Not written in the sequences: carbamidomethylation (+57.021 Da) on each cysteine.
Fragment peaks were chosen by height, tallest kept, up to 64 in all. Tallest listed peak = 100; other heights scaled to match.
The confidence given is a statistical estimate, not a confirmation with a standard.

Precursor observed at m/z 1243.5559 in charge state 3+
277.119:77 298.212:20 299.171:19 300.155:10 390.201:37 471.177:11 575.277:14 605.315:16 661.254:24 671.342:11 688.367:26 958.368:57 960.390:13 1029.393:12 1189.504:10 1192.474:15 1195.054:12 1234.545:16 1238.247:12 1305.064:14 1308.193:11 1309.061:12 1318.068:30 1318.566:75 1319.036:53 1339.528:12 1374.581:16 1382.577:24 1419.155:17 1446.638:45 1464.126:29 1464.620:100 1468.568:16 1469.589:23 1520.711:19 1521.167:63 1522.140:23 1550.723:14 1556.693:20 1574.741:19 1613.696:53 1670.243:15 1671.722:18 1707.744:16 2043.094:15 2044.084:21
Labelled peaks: none
Proposed peptide: unidentified

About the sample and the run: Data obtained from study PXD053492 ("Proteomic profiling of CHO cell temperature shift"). organism=Cricetulus griseus. The proteins were cleaved with trypsin. Mass spectrometer: Orbitrap Eclipse. Fragmentation method: HCD.